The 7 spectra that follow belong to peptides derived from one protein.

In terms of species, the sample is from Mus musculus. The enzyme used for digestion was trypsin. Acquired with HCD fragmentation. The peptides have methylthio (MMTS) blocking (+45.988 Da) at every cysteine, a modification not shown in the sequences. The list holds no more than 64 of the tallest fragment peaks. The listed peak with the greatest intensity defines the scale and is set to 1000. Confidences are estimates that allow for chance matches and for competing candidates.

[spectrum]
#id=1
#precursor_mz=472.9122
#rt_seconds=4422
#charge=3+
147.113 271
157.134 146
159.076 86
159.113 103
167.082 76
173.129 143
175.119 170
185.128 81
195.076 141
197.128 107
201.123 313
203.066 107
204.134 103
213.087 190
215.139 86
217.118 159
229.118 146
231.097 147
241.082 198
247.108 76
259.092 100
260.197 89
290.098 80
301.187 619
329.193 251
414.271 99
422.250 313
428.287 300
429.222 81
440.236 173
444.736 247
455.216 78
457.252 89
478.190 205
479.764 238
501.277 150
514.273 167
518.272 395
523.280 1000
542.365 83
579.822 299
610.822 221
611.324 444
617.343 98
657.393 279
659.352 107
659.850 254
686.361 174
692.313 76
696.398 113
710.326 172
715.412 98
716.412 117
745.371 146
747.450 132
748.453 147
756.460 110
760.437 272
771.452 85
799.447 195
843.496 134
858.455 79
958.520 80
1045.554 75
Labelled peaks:
  147.113 y(1)
  204.134 y(2)
  301.187 y(3)
  414.271 y(4)
  542.365 y(5)
  657.393 y(6)
  756.460 y(7)
  843.496 y(8)
  422.250 y(8)(2+)
  958.520 y(9)
  479.764 y(9)(2+)
  1045.554 y(10)
  523.280 y(10)(2+)
  579.822 y(11)(2+)
  259.092 b(2)
  514.273 y(10)-H2O(2+)
  241.082 b(2)-H2O
  231.097 a(2)
  290.098 SDS internal
Assignment: EELSDSVDKLPGK
Reliability: 99%

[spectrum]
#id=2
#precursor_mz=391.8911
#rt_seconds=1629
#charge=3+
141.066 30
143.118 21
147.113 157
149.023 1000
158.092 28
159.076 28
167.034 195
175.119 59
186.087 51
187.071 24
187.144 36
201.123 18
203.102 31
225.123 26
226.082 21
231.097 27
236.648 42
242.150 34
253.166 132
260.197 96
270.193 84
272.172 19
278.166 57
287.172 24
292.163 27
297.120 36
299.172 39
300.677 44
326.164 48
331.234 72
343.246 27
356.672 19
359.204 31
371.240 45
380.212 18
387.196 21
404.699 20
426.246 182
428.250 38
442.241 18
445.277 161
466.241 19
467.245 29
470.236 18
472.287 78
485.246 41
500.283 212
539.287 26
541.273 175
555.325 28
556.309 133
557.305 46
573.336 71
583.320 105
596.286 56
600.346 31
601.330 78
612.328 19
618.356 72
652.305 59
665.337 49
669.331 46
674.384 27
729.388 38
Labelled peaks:
  147.113 y(1)
  260.197 y(2)
  331.234 y(3)
  445.277 y(4)
  573.336 y(5)
  287.172 y(5)(2+)
  674.384 y(6)
  270.193 b(2)
  371.240 b(3)
  500.283 b(4)
  601.330 b(5)
  729.388 b(6)
  428.250 y(4)-NH3
  556.309 y(5)-NH3
  253.166 b(2)-NH3
  583.320 b(5)-H2O
  292.163 b(5)-H2O(2+)
  343.246 a(3)
  472.287 a(4)
  299.172 NAL internal
  387.196 RTE internal
Assignment: LRTETQNALK
Reliability: 99%

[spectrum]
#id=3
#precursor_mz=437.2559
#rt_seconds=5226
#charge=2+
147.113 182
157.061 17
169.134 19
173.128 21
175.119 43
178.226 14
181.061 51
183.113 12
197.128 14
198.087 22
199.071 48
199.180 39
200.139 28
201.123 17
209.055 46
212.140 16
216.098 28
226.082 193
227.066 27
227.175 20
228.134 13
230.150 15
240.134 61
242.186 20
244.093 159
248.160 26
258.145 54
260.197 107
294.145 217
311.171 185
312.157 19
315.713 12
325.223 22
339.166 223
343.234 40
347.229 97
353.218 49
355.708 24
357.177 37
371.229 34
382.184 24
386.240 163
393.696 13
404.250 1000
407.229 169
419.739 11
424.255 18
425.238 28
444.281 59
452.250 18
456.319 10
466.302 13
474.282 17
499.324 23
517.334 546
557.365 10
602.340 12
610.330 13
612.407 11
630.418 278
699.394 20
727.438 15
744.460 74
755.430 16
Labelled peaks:
  147.113 y(1)
  260.197 y(2)
  347.229 y(3)
  404.250 y(4)
  517.334 y(5)
  630.418 y(6)
  315.713 y(6)(2+)
  744.460 y(7)
  244.093 b(2)
  357.177 b(3)
  242.186 y(2)-H2O
  386.240 y(4)-H2O
  499.324 y(5)-H2O
  612.407 y(6)-H2O
  727.438 y(7)-NH3
  226.082 b(2)-H2O
  227.066 b(2)-NH3
  339.166 b(3)-H2O
  452.250 b(4)-H2O
  216.098 a(2)
  173.128 SI-CO internal
  183.113 SI-H2O internal
  199.180 LL-CO internal
  200.139 NL-CO internal
  201.123 SI internal
  227.175 LL internal
  228.134 NL internal
  240.134 LGS-H2O internal
  258.145 LGS internal
  371.229 LLGS internal
Assignment: ENLLGSIK
Reliability: 99%

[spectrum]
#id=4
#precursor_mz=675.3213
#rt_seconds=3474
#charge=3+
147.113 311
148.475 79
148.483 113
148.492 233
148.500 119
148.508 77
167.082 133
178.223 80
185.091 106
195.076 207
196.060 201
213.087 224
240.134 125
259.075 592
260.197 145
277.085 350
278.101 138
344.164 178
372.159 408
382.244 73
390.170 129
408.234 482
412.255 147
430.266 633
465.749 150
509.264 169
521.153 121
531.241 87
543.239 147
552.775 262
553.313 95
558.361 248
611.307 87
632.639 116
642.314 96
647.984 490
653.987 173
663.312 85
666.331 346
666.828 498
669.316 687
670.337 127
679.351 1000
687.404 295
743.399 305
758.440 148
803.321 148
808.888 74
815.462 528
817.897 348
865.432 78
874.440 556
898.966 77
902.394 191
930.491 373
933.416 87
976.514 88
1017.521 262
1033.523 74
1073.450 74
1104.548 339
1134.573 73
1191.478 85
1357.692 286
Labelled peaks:
  147.113 y(1)
  430.266 y(4)
  558.361 y(5)
  687.404 y(6)
  758.440 y(7)
  815.462 y(8)
  408.234 y(8)(2+)
  930.491 y(9)
  465.749 y(9)(2+)
  1017.521 y(10)
  509.264 y(10)(2+)
  1104.548 y(11)
  552.775 y(11)(2+)
  1357.692 y(14)
  679.351 y(14)(2+)
  743.399 y(15)(2+)
  817.897 y(16)(2+)
  874.440 y(17)(2+)
  277.085 b(2)
  390.170 b(3)
  412.255 y(4)-H2O
  808.888 y(16)-H2O(2+)
  865.432 y(17)-H2O(2+)
  213.087 b(2)-CH4SO
  259.075 b(2)-H2O
  372.159 b(3)-H2O
  521.153 b(4)-H2O
  803.321 b(7)-H2O
  902.394 b(8)-H2O
  1191.478 b(11)-H2O
  653.987 p-CH4SO(3+)
  669.316 p-H2O(3+)
  167.082 PS-H2O internal
  185.091 PS internal
  278.101 CK internal
  382.244 KPGV internal
  543.239 PGVSSD internal
Assignment: EM[Oxidation]LCKPGVSSDGAEKPSVK
Reliability: 99%

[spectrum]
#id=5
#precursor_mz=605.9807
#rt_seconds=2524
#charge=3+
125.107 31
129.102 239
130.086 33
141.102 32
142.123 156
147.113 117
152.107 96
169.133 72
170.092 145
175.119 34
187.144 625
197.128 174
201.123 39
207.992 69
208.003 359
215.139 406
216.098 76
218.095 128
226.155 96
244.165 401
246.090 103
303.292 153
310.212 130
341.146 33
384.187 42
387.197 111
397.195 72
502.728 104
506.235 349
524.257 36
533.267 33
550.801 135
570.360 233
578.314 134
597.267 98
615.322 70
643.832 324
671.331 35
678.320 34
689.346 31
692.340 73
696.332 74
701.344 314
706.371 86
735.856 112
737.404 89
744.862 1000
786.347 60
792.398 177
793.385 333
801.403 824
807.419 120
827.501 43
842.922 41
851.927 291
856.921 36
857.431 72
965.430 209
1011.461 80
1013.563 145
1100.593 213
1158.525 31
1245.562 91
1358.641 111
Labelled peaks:
  147.113 y(1)
  244.165 y(2)
  570.360 y(5)
  827.501 y(7)
  1013.563 y(9)
  1100.593 y(10)
  550.801 y(10)(2+)
  615.322 y(11)(2+)
  643.832 y(12)(2+)
  701.344 y(13)(2+)
  744.862 y(14)(2+)
  801.403 y(15)(2+)
  851.927 y(16)(2+)
  215.139 b(2)
  129.102 y(1)-H2O
  130.086 y(1)-NH3
  226.155 y(2)-H2O
  692.340 y(13)-H2O(2+)
  735.856 y(14)-H2O(2+)
  792.398 y(15)-H2O(2+)
  842.922 y(16)-H2O(2+)
  197.128 b(2)-H2O
  310.212 b(3)-H2O
  187.144 a(2)
  201.123 LS internal
Assignment: LTLSDGESGEEKPTKPK
Reliability: 99%

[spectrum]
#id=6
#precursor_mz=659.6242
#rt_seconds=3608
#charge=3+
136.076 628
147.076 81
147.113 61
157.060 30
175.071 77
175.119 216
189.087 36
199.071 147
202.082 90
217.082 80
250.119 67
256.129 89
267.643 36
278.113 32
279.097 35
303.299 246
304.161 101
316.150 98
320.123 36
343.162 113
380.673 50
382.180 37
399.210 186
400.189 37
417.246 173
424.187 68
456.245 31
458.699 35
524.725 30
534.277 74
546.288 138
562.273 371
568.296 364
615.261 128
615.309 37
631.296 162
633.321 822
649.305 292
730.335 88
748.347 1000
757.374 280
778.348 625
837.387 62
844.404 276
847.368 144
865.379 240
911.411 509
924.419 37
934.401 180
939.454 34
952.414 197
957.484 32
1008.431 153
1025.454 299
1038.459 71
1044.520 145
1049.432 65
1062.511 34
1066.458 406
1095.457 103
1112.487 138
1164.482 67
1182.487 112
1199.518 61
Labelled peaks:
  175.119 y(1)
  304.161 y(2)
  417.246 y(3)
  546.288 y(4)
  633.321 y(5)
  748.347 y(6)
  911.411 y(7)
  1025.454 y(8)
  1112.487 y(9)
  1199.518 y(10)
  399.210 b(3)
  562.273 b(4)
  649.305 b(5)
  778.348 b(6)
  865.379 b(7)
  952.414 b(8)
  1066.458 b(9)
  615.261 b(10)(2+)
  615.309 y(5)-H2O
  730.335 y(6)-H2O
  1008.431 y(8)-NH3
  1095.457 y(9)-NH3
  1182.487 y(10)-NH3
  382.180 b(3)-NH3
  631.296 b(5)-H2O
  316.150 b(5)-H2O(2+)
  380.673 b(6)-H2O(2+)
  847.368 b(7)-H2O
  424.187 b(7)-H2O(2+)
  934.401 b(8)-H2O
  1049.432 b(9)-NH3
  524.725 b(9)-H2O(2+)
  534.277 a(4)
  837.387 a(7)
  924.419 a(8)
  1038.459 a(9)
  147.076 SS-CO internal
  157.060 SS-H2O internal
  175.071 SS internal
  189.087 SE-CO internal
  199.071 SE-H2O internal
  202.082 SN internal
  217.082 SE internal
  250.119 NY-CO internal
  278.113 NY internal
  279.097 YD internal
  136.076 immonium Y
Assignment: RQNYSESSNYDSELER
Reliability: 99%

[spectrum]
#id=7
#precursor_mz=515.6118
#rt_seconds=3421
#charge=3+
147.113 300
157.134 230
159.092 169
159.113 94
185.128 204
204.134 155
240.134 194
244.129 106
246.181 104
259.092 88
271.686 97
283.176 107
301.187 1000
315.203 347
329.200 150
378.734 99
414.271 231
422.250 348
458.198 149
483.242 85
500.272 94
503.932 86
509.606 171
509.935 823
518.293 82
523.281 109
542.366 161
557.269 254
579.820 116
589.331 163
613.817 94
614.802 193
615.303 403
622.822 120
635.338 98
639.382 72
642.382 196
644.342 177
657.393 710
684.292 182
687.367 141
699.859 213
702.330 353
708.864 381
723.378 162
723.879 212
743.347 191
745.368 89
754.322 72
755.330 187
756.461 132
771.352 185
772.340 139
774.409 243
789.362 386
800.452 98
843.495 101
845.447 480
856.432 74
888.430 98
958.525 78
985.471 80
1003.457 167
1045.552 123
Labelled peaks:
  147.113 y(1)
  204.134 y(2)
  301.187 y(3)
  414.271 y(4)
  542.366 y(5)
  271.686 y(5)(2+)
  657.393 y(6)
  329.200 y(6)(2+)
  756.461 y(7)
  378.734 y(7)(2+)
  843.495 y(8)
  422.250 y(8)(2+)
  958.525 y(9)
  1045.552 y(10)
  523.281 y(10)(2+)
  579.820 y(11)(2+)
  644.342 y(12)(2+)
  708.864 y(13)(2+)
  500.272 b(4)
  702.330 b(6)
  789.362 b(7)
  888.430 b(8)
  1003.457 b(9)
  622.822 b(11)(2+)
  699.859 b(13)(2+)
  283.176 y(3)-H2O
  639.382 y(6)-H2O
  635.338 y(12)-H2O(2+)
  240.134 b(2)-H2O
  483.242 b(4)-NH3
  771.352 b(7)-H2O
  772.340 b(7)-NH3
  557.269 b(10)-H2O(2+)
  613.817 b(11)-H2O(2+)
  509.606 p-H2O(3+)
  509.935 p-NH3(3+)
  244.129 DK internal
  259.092 EE internal
Assignment: KEELSDSVDKLPGK
Reliability: 99%

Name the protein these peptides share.
Transcriptional regulator ATRX (Atrx, Q61687).